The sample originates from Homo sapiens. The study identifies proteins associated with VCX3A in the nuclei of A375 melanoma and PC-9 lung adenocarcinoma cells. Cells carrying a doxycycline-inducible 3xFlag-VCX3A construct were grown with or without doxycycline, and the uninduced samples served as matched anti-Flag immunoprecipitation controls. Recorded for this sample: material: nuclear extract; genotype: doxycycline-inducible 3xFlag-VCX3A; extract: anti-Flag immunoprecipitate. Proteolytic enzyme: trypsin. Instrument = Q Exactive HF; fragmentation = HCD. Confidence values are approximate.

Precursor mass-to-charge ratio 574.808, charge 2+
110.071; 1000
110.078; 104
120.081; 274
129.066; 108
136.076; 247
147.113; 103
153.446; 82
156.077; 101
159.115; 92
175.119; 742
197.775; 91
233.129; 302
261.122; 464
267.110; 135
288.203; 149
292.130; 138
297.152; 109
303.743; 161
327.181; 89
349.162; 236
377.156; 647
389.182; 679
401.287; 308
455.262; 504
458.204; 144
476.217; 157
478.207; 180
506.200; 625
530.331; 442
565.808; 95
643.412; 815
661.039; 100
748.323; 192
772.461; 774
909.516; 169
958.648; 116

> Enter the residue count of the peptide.
Number of residues: 9.

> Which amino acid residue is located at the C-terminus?
R, that is, arginine.

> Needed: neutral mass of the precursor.
1147.601 Da; that is (m/z − 1.00728) times 2.

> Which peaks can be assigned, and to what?
175.119 → y1
288.203 → y2
401.287 → y3
530.331 → y4
643.412 → y5
772.461 → y6
909.516 → y7
455.262 → y7^2
377.156 → b3
506.200 → b4
748.323 → b6
349.162 → a3
478.207 → a4
565.808 → prec-H2O^2
267.110 → internal HE
110.071 → immonium H

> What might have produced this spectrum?
[Gln->pyro-Glu]-QQHELELLR
ID confidence: almost certain, 99%